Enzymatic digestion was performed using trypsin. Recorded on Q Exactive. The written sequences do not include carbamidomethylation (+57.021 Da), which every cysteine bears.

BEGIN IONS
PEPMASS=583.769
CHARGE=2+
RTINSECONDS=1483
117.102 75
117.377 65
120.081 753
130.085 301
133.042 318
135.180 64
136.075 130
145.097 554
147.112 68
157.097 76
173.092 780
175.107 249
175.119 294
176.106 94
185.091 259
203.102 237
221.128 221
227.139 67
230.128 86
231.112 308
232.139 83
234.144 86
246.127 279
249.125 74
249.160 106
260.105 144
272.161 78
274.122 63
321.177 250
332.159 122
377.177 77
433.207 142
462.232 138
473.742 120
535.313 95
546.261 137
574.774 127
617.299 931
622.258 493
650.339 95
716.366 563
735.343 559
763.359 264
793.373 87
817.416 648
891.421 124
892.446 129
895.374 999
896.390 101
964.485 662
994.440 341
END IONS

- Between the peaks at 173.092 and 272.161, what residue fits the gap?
  The spacing of 99.069 matches valine (V), whose residue mass is 99.068.

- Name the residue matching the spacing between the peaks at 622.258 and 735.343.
  Gap of 113.085 observed, consistent with residue mass 113.084 for leucine or isoleucine (L/I).

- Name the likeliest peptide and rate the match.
  TAVCLCTEGR
Reliability: near certain, 99%

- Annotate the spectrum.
  y7 895.374
b2 173.092
y6 735.343
a2 145.097
y5 622.258
y8 994.440
imm(C(cam)) 133.042
y1 175.119
y4 462.232
y2 232.139
b3 272.161
Probably mixed in: TTFTVAQNER/2 at m/z 583.79, with b2 203.102, y4 546.261, y5 617.299, y6 716.366, y7 817.416, y8 964.485